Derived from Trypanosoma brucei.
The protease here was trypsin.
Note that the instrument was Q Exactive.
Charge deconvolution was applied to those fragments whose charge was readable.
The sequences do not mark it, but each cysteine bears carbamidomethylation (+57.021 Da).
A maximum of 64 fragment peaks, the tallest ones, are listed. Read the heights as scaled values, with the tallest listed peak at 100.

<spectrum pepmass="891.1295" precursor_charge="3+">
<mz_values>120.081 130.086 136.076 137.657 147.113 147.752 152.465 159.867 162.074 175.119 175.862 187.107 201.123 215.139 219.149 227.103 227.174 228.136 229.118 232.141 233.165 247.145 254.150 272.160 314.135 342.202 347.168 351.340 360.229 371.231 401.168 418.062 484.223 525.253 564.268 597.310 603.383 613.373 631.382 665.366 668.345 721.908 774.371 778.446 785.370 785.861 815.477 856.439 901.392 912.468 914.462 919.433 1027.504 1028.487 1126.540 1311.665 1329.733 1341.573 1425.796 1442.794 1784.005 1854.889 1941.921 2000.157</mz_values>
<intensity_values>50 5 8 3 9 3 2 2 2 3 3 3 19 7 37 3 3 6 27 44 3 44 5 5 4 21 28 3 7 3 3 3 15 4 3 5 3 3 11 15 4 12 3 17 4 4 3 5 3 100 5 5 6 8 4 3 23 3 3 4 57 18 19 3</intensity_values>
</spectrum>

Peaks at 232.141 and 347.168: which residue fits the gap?
The interval measures 115.027 and matches asparagine (N) with deamidation, residue mass 115.027.

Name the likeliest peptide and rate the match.
VFLTGLVSPESLNSTVDPFALHN[Deamidated]GR
Probability correct: 99%

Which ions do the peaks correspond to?
175.119 is y1 | 232.141 is y2 | 347.168 is y3 | 484.223 is y4 | 597.310 is y5 | 668.345 is y6 | 912.468 is y8 | 1027.504 is y9 | 1854.889 is y17 | 1941.921 is y18 | 247.145 is b2 | 360.229 is b3 | 631.382 is b6 | 919.433 is y17-NH3++ | 613.373 is b6-H2O | 219.149 is a2 | 603.383 is a6 | 187.107 is VS internal | 201.123 is SL internal | 215.139 is LT internal | 227.103 is PE internal | 228.136 is LN internal | 254.150 is LTG-H2O internal | 272.160 is LTG internal | 314.135 is SPE internal | 371.231 is TGLV internal | 401.168 is SPES internal | 120.081 is imm. F

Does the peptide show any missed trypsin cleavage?
It has none.

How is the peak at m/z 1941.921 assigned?
At m/z 1941.921 the ion is y18, which denotes the last 18 residues (SPESLNSTVDPFALHNGR), charge 1+.

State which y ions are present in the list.
y1, y2, y3, y4, y5, y6, y8, y9, y17 and y18.